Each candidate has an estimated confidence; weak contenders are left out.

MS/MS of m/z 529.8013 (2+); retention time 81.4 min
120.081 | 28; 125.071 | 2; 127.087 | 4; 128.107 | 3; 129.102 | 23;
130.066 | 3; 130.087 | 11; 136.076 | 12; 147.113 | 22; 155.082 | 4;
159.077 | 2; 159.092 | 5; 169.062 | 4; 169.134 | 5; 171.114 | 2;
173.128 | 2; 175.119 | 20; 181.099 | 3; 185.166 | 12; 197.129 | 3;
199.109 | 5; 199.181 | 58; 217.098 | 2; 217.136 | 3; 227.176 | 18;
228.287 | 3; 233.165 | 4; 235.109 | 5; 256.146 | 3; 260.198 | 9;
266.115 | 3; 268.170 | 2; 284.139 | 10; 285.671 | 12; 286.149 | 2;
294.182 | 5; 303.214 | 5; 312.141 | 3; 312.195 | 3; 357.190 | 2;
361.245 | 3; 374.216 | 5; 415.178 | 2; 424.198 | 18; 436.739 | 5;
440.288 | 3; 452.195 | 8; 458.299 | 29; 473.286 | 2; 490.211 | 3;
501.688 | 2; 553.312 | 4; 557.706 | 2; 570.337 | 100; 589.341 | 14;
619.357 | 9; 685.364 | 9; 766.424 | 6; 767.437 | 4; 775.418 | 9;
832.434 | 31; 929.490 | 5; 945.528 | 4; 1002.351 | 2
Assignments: {"y5": 570.337, "a2": 199.181, "y7": 832.434, "imm(F)": 120.081, "y1": 175.119, "b2": 227.176, "y5^2": 285.671, "y6": 685.364, "y3": 374.216, "internal-PV-CO": 169.134, "y5-NH3": 553.312, "internal-PV": 197.129, "y2-NH3": 286.149, "y3-NH3": 357.190, "y4": 473.286, "internal-VA": 171.114}
Top hit: LIFDPVAQR
Match confidence: 90%
Monoisotopic mass: 1057.5920 Da
Mass error: -3.8 ppm
Intensity explained: 50%
Backbone bonds with an ion: 6 of 8
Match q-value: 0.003
Protein: Uncharacterized protein (A0A8R2C9Z5)
Species: Bombyx mori
Neutral mass: 1057.588 Da
Residues whose order the peaks leave open: A7-Q8

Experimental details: The sample originates from Bombyx mori. Recorded for this sample: material: whole animal; time: pupa, day 3 post-pupation; stage: pupa. Digested with trypsin. How were the spectra acquired? On Orbitrap Exploris 480, using HCD.